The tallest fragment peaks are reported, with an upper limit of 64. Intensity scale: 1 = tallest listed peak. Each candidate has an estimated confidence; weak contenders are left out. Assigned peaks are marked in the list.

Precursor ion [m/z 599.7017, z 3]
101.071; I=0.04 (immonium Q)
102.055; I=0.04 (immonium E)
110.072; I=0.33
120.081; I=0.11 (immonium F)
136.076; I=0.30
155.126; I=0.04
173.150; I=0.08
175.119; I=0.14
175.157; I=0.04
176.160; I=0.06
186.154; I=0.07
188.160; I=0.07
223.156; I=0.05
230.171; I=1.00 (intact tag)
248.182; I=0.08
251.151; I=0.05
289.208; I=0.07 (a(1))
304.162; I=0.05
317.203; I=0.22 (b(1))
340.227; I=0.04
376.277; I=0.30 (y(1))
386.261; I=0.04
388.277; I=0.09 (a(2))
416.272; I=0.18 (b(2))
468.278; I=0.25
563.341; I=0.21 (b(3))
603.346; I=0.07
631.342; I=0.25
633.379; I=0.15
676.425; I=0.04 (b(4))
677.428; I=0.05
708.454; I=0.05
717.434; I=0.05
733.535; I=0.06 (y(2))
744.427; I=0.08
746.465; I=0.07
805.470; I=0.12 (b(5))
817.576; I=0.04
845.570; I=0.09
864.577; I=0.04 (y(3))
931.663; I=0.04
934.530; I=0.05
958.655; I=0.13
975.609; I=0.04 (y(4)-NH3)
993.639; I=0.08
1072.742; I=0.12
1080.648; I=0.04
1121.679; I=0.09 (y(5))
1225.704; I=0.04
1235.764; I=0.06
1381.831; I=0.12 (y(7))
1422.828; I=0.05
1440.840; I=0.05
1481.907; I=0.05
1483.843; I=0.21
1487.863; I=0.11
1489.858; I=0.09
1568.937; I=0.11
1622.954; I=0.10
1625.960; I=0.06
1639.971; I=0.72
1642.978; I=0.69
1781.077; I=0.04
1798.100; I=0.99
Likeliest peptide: [+229.1629]-SVFLEQMK[+229.1629]K[+229.1629]
Probability: 0.99
Mods: a TMT 6/10/11-plex tag on the N-terminus, a TMT 6/10/11-plex tag on K8 and a TMT 6/10/11-plex tag on K9
Chemical formula: C74[13C]12H144N15[15N]3O20S
Share of listed intensity explained: 30%
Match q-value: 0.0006
Source protein: eIF5-mimic protein 2 (BZW1, Q7L1Q6)
Position in protein: 391-399
Protein's organism: Homo sapiens
Measured neutral mass: 1796.083 Da
Residues whose order the peaks leave open: none

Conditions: organism=Homo sapiens. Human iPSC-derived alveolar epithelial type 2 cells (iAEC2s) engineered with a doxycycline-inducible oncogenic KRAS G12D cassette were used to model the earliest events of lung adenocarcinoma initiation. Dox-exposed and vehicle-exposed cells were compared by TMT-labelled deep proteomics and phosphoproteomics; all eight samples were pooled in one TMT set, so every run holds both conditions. Sample details: strain: iPSC line with NKX2-1 GFP and SFTPC tdTomato reporters; material: iPSC-derived alveolar epithelial type 2 cells; genotype: doxycycline-inducible KRAS G12D in AAVS1; extract: whole proteome; tmt mix: doxycycline vs vehicle. Proteins were cut into peptides with trypsin. The data come from Q Exactive HF-X. Processing: isotope clusters collapsed and converted to charge 1; other peaks left as measured.